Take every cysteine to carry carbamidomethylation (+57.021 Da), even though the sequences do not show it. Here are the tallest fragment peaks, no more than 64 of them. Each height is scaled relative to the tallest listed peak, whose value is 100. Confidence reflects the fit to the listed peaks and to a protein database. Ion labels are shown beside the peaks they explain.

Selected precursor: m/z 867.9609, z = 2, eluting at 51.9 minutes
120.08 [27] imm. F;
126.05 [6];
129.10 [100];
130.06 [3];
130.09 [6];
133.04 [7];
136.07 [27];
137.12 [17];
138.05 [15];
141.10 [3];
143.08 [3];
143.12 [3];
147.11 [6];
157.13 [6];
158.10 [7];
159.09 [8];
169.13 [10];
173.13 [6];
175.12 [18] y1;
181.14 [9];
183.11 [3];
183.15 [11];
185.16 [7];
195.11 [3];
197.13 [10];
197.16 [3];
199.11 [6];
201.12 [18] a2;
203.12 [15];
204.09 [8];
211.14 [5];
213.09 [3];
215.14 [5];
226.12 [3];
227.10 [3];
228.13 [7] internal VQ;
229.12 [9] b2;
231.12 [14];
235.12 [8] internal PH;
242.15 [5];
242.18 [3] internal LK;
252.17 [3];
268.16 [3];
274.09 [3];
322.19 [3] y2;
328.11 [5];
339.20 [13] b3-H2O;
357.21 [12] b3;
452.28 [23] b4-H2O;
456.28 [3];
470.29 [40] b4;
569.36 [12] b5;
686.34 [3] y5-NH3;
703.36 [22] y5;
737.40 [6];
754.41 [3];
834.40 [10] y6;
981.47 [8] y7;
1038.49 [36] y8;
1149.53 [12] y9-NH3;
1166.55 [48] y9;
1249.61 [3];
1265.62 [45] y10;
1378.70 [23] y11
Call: DLKLVQGFMPHFFR, 99%
Modifications: none | Chemical formula: C83H123N21O18S | Calculated monoisotopic mass: 1733.9076 Da | Precursor mass error: -0.2 ppm | Share of listed intensity explained: 52% | Bond coverage: 10 of 13 | From protein: Plasminogen activator inhibitor 1 (SERPINE1, P05121) | Protein positions: 125-138 | Precursor neutral mass: 1733.907 Da | Stretches of unproven order: D1-L2, P10-F12

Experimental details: Sample species: Homo sapiens. Sample details: strain: MDA-MB-231; material: conditioned medium (secretome); method: SILAC, Q Exactive. The peptides come from proteins digested with trypsin. How were the ions fragmented? By HCD.